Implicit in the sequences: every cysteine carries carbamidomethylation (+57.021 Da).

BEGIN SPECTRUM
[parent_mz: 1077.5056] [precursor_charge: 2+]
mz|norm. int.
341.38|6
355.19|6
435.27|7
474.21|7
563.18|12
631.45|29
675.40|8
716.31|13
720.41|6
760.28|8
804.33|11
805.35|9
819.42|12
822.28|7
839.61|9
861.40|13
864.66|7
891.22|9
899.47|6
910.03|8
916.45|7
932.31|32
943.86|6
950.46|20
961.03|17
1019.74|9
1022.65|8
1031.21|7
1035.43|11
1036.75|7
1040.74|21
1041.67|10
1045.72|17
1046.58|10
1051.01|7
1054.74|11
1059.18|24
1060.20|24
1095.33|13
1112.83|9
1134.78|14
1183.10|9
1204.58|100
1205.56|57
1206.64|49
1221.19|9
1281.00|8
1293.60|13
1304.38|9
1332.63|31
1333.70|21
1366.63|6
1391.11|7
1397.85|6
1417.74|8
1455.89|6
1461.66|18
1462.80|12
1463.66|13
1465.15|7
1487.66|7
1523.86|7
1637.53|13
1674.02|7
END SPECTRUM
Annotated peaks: 563.18 [b6-NH3+], 631.45 [y5+], 675.40 [b7-H2O+], 760.28 [y6+], 804.33 [b8-H2O+], 822.28 [b8+], 861.40 [y7+], 932.31 [b9-H2O+], 950.46 [b9+], 1204.58 [y10+], 1205.56 [y10+ 13C], 1293.60 [b12+], 1332.63 [y11+], 1333.70 [y11+ 13C], 1366.63 [a13+], 1461.66 [y12+], 1462.80 [y12+ 13C], 1523.86 [b14+]
ID: SFSGSNLEQPM(ox)VTELEVDR (90%)
Mods: oxidation on M11
Intensity explained: 45%
Taxon: Ceratopteris richardii
Neutral mass: 2152.997 Da
Order taken from the database: S1-L7, P10-V12, L15-R19

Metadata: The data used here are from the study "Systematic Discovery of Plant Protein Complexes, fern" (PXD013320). Organism of origin: Ceratopteris richardii. Experimental condition: run type: fraction series; material: frond extract; extract: native extract, size exclusion chromatography. Enzyme: trypsin. Instrument used: Orbitrap Fusion. Fragment tolerance: 0.5 m/z.